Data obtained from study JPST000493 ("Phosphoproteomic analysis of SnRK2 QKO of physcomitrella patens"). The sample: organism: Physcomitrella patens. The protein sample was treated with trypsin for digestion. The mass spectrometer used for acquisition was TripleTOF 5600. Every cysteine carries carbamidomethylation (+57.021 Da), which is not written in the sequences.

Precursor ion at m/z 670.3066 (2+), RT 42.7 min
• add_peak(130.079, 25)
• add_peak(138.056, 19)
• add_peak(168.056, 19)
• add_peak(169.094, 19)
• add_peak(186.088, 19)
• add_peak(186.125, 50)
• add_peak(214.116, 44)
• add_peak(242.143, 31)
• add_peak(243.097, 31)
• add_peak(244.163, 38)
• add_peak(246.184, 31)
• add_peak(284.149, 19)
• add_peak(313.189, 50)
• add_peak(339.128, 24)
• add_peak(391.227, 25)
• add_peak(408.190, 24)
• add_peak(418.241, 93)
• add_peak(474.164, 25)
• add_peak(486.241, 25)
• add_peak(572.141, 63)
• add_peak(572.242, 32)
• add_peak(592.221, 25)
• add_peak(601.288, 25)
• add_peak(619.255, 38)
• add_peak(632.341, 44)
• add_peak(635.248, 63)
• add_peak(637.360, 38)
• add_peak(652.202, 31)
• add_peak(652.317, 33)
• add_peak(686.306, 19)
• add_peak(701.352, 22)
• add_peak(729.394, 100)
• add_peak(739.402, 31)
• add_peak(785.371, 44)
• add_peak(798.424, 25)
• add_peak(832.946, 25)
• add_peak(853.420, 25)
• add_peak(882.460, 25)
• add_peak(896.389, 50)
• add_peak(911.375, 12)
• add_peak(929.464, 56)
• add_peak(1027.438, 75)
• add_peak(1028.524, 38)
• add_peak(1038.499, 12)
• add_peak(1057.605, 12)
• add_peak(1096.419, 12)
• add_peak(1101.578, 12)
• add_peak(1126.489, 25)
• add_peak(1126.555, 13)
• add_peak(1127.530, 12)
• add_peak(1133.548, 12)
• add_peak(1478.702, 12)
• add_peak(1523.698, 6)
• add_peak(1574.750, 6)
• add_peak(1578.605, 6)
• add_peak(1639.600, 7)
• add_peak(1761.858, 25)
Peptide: NVVMS(ph)PPGSFPK (99%)
Modified residues: phosphorylation on S5
Formula: C57H91N14O19PS
Cleavages seen: 7 of 11
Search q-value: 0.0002
Observed mass: 1338.599 Da
Fragment ions: 186.13 -> a2, 214.12 -> b2, 244.16 -> y2, 313.19 -> b3, 391.23 -> y3, 632.34 -> y6, 729.39 -> y7, 798.42 -> y8-H3PO4, 896.39 -> y8, 929.46 -> y9-H3PO4, 1027.44 -> y9, 1028.52 -> y10-H3PO4, 1126.49 -> y10